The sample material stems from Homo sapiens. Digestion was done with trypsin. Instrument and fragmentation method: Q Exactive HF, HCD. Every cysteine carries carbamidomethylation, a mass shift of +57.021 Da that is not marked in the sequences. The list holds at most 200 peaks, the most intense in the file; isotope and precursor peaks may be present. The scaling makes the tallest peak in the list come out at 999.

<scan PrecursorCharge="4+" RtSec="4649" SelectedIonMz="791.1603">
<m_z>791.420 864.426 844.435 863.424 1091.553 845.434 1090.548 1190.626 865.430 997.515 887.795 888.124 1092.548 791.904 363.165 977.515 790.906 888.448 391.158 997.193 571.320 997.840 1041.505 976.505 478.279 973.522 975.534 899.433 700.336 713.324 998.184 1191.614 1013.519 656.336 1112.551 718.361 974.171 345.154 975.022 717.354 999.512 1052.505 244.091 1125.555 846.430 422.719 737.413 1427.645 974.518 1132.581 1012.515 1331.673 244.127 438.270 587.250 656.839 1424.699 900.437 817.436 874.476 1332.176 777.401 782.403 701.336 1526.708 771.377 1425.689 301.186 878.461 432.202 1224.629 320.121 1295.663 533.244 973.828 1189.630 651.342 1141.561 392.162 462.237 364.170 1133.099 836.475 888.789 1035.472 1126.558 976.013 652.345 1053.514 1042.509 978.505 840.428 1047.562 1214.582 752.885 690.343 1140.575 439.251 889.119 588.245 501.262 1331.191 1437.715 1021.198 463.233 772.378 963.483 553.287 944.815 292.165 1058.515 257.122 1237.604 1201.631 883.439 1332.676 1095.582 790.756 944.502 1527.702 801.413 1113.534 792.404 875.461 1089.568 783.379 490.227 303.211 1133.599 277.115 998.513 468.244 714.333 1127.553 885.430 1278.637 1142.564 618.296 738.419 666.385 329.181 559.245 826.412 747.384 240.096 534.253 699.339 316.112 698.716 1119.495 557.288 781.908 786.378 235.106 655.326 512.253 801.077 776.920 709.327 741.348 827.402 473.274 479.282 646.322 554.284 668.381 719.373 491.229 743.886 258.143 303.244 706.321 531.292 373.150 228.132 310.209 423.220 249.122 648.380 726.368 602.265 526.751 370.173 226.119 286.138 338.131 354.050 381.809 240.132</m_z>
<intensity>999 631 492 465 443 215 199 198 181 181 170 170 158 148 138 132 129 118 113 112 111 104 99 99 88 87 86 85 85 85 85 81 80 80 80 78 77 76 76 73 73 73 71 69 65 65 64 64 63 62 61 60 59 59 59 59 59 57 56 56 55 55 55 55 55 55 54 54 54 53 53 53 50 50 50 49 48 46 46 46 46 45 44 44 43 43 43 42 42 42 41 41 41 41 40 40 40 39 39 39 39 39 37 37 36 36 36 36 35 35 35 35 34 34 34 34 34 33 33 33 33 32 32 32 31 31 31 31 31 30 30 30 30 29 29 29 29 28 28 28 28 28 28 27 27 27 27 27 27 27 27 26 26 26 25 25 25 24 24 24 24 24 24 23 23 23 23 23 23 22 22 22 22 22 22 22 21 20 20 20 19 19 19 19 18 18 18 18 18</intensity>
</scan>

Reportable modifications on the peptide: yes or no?
No.

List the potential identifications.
{"TAASGIPYHSEVPVSLKEAVCEVALDYKK": "99%"}

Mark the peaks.
| m/z | ion |
|---|---|
| 438.27 | y3 |
| 553.29 | y4 |
| 666.39 | y5 |
| 737.41 | y6 |
| 836.48 | y7 |
| 1125.56 | y9 |
| 1224.63 | y10 |
| 1295.66 | y11 |
| 1424.70 | y12 |
| 1132.58 | y20^2+ |
| 801.08 | y21^3+ |
| 1331.19 | y23^2+ |
| 887.80 | y23^3+ |
| 944.50 | y25^3+ |
| 973.52 | y26^3+ |
| 997.19 | y27^3+ |
| 244.13 | b3 |
| 501.26 | b6 |
| 648.38 | y5-H2O |
| 1278.64 | y11-NH3 |
| 226.12 | b3-H2O |
| 370.17 | b5-H2O |
| 1090.55 | b21-NH3^2+ |
| 473.27 | a6 |
| 738.42 | y6 13C |
| 801.41 | y21^3+ 13C |
| 888.12 | y23^3+ 13C |
| 1126.56 | y9 13C |
| 1127.55 | y9 13C2 |